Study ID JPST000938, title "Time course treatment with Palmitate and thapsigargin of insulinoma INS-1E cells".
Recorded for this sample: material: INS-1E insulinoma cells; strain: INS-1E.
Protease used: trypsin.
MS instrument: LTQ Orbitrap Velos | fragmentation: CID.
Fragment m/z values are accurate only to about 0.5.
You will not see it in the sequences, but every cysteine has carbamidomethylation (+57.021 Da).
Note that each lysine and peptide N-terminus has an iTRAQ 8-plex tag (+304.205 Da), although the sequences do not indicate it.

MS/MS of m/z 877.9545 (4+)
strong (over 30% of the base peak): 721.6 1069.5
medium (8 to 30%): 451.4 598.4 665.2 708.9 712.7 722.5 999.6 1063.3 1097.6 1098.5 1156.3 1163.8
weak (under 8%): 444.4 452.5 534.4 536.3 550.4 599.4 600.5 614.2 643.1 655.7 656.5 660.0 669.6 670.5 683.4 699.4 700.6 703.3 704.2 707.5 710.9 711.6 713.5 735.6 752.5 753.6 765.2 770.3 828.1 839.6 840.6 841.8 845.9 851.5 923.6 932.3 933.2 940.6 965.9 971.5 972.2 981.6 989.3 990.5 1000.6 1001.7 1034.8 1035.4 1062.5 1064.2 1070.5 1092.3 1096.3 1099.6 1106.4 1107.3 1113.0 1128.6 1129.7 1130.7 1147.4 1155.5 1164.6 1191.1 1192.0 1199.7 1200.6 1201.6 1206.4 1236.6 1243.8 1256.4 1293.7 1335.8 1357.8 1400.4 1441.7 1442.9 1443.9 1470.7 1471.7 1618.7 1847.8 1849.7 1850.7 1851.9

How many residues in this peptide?
Residues: 25.

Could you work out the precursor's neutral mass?
Neutral mass = 4 × (m/z − 1.00728) = 3507.789 Da.

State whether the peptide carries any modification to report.
Yes, it has oxidation on M24.

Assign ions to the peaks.
m/z 451.4: y1
m/z 452.5: y1 13C
m/z 598.4: y2
m/z 599.4: y2 13C
m/z 665.2: b9²⁺
m/z 711.6: y3
m/z 712.7: b10-H2O²⁺
m/z 721.6: b10²⁺
m/z 839.6: y4
m/z 840.6: y4 13C
m/z 981.6: y5-H2O
m/z 999.6: y5
m/z 1000.6: y5 13C
m/z 1034.8: y15²⁺
m/z 1097.6: b17-NH3²⁺ or b17-H2O²⁺
m/z 1128.6: y6
m/z 1129.7: y6 13C
m/z 1191.1: b19²⁺
m/z 1199.7: y7
m/z 1200.6: y7 13C
m/z 1335.8: b21²⁺
m/z 1441.7: b10
m/z 1442.9: b10 13C

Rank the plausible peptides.
ERPEAPDQTLPPLNNFSVAECQLM(ox)K
Probability: 0.99

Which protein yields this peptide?
RAC-beta serine/threonine-protein kinase (Akt2, P47197, Rattus norvegicus), residues 40 to 64.

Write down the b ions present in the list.
b9, b10, b19 and b21.

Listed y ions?
y1, y2, y3, y4, y5, y6, y7 and y15.

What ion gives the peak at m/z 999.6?
m/z 999.6 represents y5, namely the last 5 residues (CQLMK), charge 1+.